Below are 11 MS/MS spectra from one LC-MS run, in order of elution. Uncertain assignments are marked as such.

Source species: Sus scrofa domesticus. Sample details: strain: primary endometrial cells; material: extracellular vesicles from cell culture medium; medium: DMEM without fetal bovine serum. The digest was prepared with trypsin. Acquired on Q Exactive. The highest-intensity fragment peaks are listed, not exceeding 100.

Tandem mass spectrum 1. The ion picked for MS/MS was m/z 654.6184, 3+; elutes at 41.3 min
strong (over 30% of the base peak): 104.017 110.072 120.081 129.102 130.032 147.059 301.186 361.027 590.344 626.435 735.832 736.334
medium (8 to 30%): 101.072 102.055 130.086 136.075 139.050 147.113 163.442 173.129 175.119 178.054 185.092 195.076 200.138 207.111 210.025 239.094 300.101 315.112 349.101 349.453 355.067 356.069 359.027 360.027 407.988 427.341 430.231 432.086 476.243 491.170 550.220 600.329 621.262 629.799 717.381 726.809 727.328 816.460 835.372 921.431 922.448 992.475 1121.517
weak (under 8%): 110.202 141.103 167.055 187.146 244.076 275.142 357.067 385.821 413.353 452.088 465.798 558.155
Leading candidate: C[+71.0371]C[+71.0371]AAPDHEAC[+71.0371]FAVEGPK as its M+1 isotope
Posterior probability: 90%
Marked peaks: y1 = 147.113; y3 = 301.186; y4 = 430.231; y6 = 600.329; y8 = 921.431; y9 = 992.475; y10 = 1121.517; y11²⁺ = 629.799; y13²⁺ = 735.832; b2 = 349.101; b4 = 491.170; y1-H2O = 129.102; y1-NH3 = 130.086; y13-NH3²⁺ = 727.328; a1 = 147.059; internal PDHEA = 550.220; imm E = 102.055; imm H = 110.072; imm F = 120.081; y13²⁺ iso1 = 736.334

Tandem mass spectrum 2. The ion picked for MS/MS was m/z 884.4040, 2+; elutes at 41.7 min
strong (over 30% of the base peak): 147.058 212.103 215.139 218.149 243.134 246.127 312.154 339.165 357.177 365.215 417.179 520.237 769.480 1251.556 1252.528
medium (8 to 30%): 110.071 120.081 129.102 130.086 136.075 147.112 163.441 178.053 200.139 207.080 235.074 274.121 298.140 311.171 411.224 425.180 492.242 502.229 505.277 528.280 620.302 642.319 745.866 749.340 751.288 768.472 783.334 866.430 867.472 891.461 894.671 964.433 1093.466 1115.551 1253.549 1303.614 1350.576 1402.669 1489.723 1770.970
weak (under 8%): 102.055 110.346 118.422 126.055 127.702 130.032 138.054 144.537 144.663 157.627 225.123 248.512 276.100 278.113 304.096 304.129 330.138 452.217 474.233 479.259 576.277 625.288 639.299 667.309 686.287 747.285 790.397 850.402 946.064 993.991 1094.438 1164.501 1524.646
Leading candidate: IEC[+71.0371]VSAENTEDC[+71.0371]IAK as its M+1 isotope
Posterior probability: 90%
Marked peaks: y1 = 147.112; y2 = 218.149; y4 = 505.277; y5 = 620.302; y6 = 749.340; y7 = 850.402; y8 = 964.433; y9 = 1093.466; y10 = 1164.501; y11 = 1251.556; y13 = 1524.646; b2 = 243.134; b3 = 417.179; y1-H2O = 129.102; y1-NH3 = 130.086; y2-H2O = 200.139; y12-NH3²⁺ = 667.309; b2-H2O = 225.123; a2 = 215.139; imm E = 102.055

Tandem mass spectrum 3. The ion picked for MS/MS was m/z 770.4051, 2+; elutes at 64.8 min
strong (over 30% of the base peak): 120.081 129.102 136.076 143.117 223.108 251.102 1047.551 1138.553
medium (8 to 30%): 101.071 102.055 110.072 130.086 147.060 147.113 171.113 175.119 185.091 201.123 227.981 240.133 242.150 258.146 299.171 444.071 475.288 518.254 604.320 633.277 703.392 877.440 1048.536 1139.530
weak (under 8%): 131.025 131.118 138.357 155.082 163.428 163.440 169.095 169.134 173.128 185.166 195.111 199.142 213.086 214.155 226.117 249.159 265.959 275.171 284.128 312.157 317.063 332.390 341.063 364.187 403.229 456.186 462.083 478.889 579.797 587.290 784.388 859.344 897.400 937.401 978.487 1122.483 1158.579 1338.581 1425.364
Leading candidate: SYLQGLC[+71.0371]VESLQK as its M+1 isotope
Posterior probability: 90%
Marked peaks: y1 = 147.113; y2 = 275.171; y4 = 475.288; y6 = 703.392; y7 = 877.440; y9 = 1047.551; b2 = 251.102; b3 = 364.187; y1-H2O = 129.102; y1-NH3 = 130.086; y2-NH3 = 258.146; y10-NH3 = 1158.579; y10-NH3²⁺ = 579.797; a2 = 223.108; internal GL-CO = 143.117; internal GL = 171.113; internal SL-CO = 173.128; internal SL = 201.123; internal LQ-CO = 214.155; internal LQ = 242.150; internal LQG = 299.171; imm Q = 101.071; imm E = 102.055; imm Y = 136.076

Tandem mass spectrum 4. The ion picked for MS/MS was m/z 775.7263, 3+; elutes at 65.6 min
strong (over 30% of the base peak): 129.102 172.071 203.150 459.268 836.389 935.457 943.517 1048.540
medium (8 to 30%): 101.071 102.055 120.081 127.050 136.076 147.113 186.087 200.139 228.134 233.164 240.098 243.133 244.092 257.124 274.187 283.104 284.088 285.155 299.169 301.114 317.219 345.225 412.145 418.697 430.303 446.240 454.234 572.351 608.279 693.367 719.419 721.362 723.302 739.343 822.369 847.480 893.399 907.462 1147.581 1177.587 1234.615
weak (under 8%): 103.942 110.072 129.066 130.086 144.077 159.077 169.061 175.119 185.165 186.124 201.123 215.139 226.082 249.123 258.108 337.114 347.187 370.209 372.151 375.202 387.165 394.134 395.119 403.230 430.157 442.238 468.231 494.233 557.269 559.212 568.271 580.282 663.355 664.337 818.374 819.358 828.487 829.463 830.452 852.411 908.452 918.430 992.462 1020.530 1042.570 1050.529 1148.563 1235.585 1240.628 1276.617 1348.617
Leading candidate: TIQDSNYGGKIPIVC[+71.0371]FAQGGGK as its M+1 isotope
Posterior probability: 65%
Marked peaks: y1 = 147.113; y5 = 446.240; y7 = 664.337; y10 = 1050.529; y11 = 1147.581; b2 = 215.139; b7 = 822.369; b11 = 1177.587; y1-H2O = 129.102; y1-NH3 = 130.086; y2-H2O = 186.124; b11-H2O²⁺ = 580.282; imm Q = 101.071; imm F = 120.081; imm Y = 136.076

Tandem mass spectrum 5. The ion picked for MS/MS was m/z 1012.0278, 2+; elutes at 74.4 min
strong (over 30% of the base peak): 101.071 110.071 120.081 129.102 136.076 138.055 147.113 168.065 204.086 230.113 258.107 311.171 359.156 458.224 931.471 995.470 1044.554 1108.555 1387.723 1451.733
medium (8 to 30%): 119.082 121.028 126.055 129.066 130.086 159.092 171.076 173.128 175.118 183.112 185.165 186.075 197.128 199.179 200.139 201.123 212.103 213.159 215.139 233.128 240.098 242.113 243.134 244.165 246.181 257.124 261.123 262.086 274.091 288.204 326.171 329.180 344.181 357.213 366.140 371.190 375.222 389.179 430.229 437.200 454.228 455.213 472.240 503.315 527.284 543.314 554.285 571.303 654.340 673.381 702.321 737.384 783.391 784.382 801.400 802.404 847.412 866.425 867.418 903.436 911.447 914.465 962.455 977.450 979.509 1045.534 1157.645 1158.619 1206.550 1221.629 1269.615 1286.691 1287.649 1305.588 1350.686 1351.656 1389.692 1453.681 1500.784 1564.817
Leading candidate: VTQELTELIEESM(ox)KEVK as its M+1 isotope
Posterior probability: 99%
Cleavages seen: 14 of 16; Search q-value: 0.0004
Marked peaks: y1 = 147.113; y2 = 246.181; y3 = 375.222; y4 = 503.315; y6 = 737.384; y7 = 866.425; y8 = 995.470; y9 = 1108.555; y10 = 1221.629; y11 = 1350.686; y12 = 1451.733; y13 = 1564.817; y15²⁺ = 911.447; b2 = 201.123; b3 = 329.180; b4 = 458.224; b5 = 571.303; b7 = 801.400; y1-H2O = 129.102; y1-NH3 = 130.086; y3-H2O = 357.213; y8-CH4SO = 931.471; y8-H2O = 977.450; y9-CH4SO = 1044.554; y10-CH4SO = 1157.645; y12-CH4SO = 1387.723; b2-H2O = 183.112; b3-H2O = 311.171; b5-NH3 = 554.285; b6-H2O = 654.340; b7-H2O = 783.391; a2 = 173.128; a4 = 430.229; a5 = 543.314; internal ELT-H2O = 326.171; internal ELT = 344.181; internal TQE = 359.156; internal QEL = 371.190; internal TQEL = 472.240; imm Q = 101.071; b7 iso1 = 802.404

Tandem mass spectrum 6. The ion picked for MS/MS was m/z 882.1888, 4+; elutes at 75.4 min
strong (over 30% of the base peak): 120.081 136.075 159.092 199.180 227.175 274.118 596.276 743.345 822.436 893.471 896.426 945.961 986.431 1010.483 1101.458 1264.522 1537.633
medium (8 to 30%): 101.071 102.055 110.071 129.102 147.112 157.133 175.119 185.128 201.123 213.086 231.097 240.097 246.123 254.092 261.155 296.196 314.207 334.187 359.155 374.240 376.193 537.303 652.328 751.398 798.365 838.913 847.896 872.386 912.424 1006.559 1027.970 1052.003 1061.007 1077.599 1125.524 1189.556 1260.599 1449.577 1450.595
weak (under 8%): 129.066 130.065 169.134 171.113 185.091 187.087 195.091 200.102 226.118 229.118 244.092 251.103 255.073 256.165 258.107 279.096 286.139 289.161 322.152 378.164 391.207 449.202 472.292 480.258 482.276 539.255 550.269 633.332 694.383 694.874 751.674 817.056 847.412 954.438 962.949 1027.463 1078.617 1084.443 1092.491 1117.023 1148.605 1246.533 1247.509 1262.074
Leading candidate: VPHGPILGYREPAC[+71.0371]DDVETEQAALAAVDYINK
Posterior probability: 90%
Marked peaks: y1 = 147.112; y2 = 261.155; y3 = 374.240; y4 = 537.303; y5 = 652.328; y6 = 751.398; y7 = 822.436; y8 = 893.471; y9 = 1006.559; y10 = 1077.599; b3 = 334.187; b4 = 391.207; b13²⁺ = 694.383; b15²⁺ = 838.913; b16²⁺ = 896.426; b17²⁺ = 945.961; b18²⁺ = 1010.483; b19²⁺ = 1061.007; b20²⁺ = 1125.524; b21²⁺ = 1189.556; b22³⁺ = 817.056; b23²⁺ = 1260.599; y1-H2O = 129.102; b19-H2O²⁺ = 1052.003; b20-NH3²⁺ = 1117.023; a2 = 169.134; internal AAL = 256.165; internal AVD = 286.139; internal TEQ = 359.155; internal VDY = 378.164; internal AVDY = 449.202; imm Q = 101.071; imm E = 102.055; imm H = 110.071; imm Y = 136.075

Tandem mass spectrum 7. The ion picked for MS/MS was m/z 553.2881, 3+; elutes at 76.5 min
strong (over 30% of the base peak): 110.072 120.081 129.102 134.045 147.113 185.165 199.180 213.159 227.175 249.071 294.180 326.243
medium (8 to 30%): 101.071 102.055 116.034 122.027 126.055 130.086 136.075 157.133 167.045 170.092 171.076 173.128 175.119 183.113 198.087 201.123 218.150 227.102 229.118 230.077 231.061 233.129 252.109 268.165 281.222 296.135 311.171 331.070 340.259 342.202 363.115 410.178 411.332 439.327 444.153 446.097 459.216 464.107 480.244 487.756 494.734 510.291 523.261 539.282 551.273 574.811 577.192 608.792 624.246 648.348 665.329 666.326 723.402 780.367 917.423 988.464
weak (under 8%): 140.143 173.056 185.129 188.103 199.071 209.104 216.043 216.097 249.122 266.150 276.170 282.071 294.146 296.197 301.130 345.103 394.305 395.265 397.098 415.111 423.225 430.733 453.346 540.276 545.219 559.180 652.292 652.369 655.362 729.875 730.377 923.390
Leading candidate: QSILDLAHNWGEFK
Posterior probability: 90%
Cleavages seen: 12 of 13; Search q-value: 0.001
Marked peaks: y1 = 147.113; y2 = 294.180; y3 = 423.225; y4 = 480.244; y5 = 666.326; y6 = 780.367; y7 = 917.423; y7²⁺ = 459.216; y8 = 988.464; y8²⁺ = 494.734; y9²⁺ = 551.273; y10²⁺ = 608.792; y11²⁺ = 665.329; b2 = 216.097; y1-H2O = 129.102; y1-NH3 = 130.086; y2-H2O = 276.170; b2-H2O = 198.087; b2-NH3 = 199.071; b3-H2O = 311.171; b5-H2O = 539.282; b6-H2O = 652.369; b7-H2O = 723.402; b8-H2O²⁺ = 430.733; b9-H2O²⁺ = 487.756; a1 = 101.071; a2 = 188.103; internal ILD = 342.202; imm E = 102.055; imm H = 110.072; imm F = 120.081

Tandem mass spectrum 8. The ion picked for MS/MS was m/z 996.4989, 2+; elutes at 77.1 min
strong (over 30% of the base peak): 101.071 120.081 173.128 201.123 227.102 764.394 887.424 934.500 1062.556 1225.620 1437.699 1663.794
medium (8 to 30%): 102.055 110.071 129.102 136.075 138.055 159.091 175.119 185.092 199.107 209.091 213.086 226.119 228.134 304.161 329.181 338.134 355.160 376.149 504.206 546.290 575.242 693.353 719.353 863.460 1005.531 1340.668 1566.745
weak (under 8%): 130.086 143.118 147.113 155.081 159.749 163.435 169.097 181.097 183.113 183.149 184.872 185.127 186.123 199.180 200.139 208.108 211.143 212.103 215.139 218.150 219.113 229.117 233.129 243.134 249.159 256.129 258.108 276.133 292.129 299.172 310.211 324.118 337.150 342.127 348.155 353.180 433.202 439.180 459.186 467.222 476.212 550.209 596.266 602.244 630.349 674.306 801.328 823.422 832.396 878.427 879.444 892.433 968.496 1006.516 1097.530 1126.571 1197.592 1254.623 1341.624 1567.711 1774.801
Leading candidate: TVQPEPDYGAAVAFLEER
Posterior probability: 90%
Cleavages seen: 15 of 17; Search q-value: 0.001
Marked peaks: y1 = 175.119; y2 = 304.161; y3 = 433.202; y4 = 546.290; y5 = 693.353; y6 = 764.394; y7 = 863.460; y8 = 934.500; y9 = 1005.531; y10 = 1062.556; y11 = 1225.620; y13 = 1437.699; y13²⁺ = 719.353; y14 = 1566.745; y15 = 1663.794; y15²⁺ = 832.396; b2 = 201.123; b3 = 329.181; y16-H2O²⁺ = 887.424; b2-H2O = 183.113; a2 = 173.128; internal PD-CO = 185.092; internal PE-CO = 199.107; internal VQ-CO = 200.139; internal PE-H2O = 209.091; internal PD = 213.086; internal LE-CO = 215.139; internal AF = 219.113; internal QP = 226.119; internal PE = 227.102; internal VQ = 228.134; internal LE = 243.134; internal YGA = 292.129; internal GAAV = 299.172; internal EPD-H2O = 324.118; internal QPE-H2O = 337.150; internal EPD = 342.127; internal QPE = 355.160; internal PDY = 376.149; internal PEPD = 439.180; internal PDYGA = 504.206; internal PDYGAA = 575.242; internal PEPDY = 602.244; imm Q = 101.071; imm E = 102.055; imm F = 120.081; imm Y = 136.075

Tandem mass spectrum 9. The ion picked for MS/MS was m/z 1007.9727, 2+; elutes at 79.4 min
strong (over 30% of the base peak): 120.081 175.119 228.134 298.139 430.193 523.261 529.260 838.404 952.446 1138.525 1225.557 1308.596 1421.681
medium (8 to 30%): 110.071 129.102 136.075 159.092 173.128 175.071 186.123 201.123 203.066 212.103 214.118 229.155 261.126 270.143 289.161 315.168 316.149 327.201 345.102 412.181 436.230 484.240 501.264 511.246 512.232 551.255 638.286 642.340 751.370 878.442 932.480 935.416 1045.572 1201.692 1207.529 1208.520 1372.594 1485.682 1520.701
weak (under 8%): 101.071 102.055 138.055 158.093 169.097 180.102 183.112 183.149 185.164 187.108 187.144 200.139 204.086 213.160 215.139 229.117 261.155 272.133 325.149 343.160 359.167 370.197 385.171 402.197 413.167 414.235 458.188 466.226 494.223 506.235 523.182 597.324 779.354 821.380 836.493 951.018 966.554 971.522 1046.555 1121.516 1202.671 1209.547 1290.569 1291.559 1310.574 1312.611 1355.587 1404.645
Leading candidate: DSLNVLM(ox)SWNSLDSFNR as its M+1 isotope
Posterior probability: 99%
Cleavages seen: 15 of 16; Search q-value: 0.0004
Marked peaks: y1 = 175.119; y2 = 289.161; y3 = 436.230; y4 = 523.261; y5 = 638.286; y6 = 751.370; y7 = 838.404; y8 = 952.446; y9 = 1138.525; y10 = 1225.557; y11 = 1372.594; y12 = 1485.682; b2 = 203.066; b3 = 316.149; b4 = 430.193; b5 = 529.260; b6 = 642.340; y1-NH3 = 158.093; y2-NH3 = 272.133; y4-NH3 = 506.235; y7-NH3 = 821.380; y8-NH3 = 935.416; y10-NH3 = 1208.520; y11-CH4SO = 1308.596; y12-CH4SO = 1421.681; b3-H2O = 298.139; b4-H2O = 412.181; b4-NH3 = 413.167; b5-H2O = 511.246; b5-NH3 = 512.232; a2 = 175.071; a4 = 402.197; a5 = 501.264; internal SL-CO = 173.128; internal SL-H2O = 183.112; internal VL-CO = 185.164; internal NV-CO = 186.123; internal LN-CO = 200.139; internal SL = 201.123; internal VL = 213.160; internal NV = 214.118; internal LN = 228.134; internal LD = 229.117; internal LM(ox) = 261.126; internal SLN = 315.168; internal LNV = 327.201; internal SLNV = 414.235; imm F = 120.081; imm W = 159.092

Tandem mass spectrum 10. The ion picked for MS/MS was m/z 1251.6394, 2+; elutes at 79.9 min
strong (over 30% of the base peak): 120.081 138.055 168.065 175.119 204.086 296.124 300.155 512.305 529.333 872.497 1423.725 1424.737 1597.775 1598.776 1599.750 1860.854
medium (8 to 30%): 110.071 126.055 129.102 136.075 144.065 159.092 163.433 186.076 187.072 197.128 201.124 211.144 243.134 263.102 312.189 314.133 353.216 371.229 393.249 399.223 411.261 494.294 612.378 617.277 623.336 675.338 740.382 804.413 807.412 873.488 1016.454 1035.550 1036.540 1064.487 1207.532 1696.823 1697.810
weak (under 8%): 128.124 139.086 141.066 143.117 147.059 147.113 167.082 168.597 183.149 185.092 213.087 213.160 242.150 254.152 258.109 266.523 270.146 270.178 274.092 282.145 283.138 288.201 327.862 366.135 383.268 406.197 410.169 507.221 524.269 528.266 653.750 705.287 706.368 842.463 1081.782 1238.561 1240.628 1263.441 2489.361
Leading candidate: EGLVLEYVC[+71.0371]PSGFYPYPVQIR as its M+2 isotope
Posterior probability: 90%
Marked peaks: y1 = 175.119; y2 = 288.201; y5 = 612.378; y7 = 872.497; y8 = 1035.550; y12 = 1423.725; y13 = 1597.775; y14 = 1696.823; b2 = 187.072; b3 = 300.155; b4 = 399.223; b5 = 512.305; b7 = 804.413; b3-H2O = 282.145; b5-H2O = 494.294; b6-H2O = 623.336; a4 = 371.229; internal GLV = 270.178; internal LEY = 406.197; imm F = 120.081; imm Y = 136.075; y12 iso1 = 1424.737; y13 iso1 = 1598.776

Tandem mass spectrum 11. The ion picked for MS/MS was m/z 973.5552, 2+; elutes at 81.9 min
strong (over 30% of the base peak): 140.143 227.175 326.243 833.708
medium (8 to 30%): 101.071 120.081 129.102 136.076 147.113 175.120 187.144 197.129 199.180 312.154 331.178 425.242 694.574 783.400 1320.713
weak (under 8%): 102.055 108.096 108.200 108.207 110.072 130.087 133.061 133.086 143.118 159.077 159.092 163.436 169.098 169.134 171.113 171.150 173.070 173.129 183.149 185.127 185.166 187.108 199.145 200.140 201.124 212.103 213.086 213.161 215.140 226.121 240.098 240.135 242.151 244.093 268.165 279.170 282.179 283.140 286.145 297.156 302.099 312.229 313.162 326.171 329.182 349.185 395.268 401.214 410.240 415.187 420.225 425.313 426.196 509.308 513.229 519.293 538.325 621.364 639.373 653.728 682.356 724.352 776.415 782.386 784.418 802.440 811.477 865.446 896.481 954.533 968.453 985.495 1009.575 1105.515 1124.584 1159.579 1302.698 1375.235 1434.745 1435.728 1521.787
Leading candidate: LLVVSNPVDILTYVAW(ox)K
Posterior probability: 90%
Cleavages seen: 14 of 16; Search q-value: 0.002
Marked peaks: y1 = 147.113; y2 = 349.185; y3 = 420.225; y4 = 519.293; y5 = 682.356; y6 = 783.400; y7 = 896.481; y8 = 1009.575; y9 = 1124.584; y11 = 1320.713; y12 = 1434.745; y13 = 1521.787; b2 = 227.175; b3 = 326.243; b4 = 425.313; y1-H2O = 129.102; y1-NH3 = 130.087; y2-H2O = 331.178; y11-H2O = 1302.698; a2 = 199.180; internal PVD = 312.154; internal LVV = 312.229; internal NPVD = 426.196; internal PVDIL = 538.325; internal PVDILT = 639.373; imm Y = 136.076; imm W = 159.092